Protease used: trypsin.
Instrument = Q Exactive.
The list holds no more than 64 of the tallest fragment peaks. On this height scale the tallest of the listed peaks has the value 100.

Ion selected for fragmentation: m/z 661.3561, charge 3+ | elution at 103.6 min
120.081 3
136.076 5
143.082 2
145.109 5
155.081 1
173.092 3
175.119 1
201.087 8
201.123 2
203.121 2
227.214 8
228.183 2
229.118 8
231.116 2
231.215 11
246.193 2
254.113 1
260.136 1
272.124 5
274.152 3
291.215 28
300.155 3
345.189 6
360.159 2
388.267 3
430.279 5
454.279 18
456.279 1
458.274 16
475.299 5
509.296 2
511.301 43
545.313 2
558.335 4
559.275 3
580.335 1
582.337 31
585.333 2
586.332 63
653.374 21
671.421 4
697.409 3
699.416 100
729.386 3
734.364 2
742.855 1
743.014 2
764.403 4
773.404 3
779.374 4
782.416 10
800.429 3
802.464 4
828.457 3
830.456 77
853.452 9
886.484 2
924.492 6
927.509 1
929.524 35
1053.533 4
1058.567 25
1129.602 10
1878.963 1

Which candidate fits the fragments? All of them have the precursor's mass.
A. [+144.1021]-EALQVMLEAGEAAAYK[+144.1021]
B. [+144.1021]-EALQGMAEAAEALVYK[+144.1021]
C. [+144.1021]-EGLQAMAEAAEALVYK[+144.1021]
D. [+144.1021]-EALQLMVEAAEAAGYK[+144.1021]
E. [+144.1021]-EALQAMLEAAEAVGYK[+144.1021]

Best fit: D

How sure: 99%
Labelled peaks:
136.08  imm. Y
143.08  internal AA
145.11  whole tag
173.09  internal EA-28
201.09  internal EA
201.12  internal VE-28
203.12  internal MV-28
229.12  internal VE
231.12  internal MV
254.11  internal EAA-18
272.12  internal EAA
274.15  b1
291.22  y1
300.16  internal VEA
345.19  b2
360.16  internal MVE
430.28  a3
454.28  y2
458.27  b3
511.30  y3
558.34  a4
582.34  y4
586.33  b4
653.37  y5
671.42  a5
699.42  b5
764.40  y6-18
782.42  y6
802.46  a6
830.46  b6
853.45  y7
924.49  y8
929.52  b7
1053.53  y9
1058.57  b8
1129.60  b9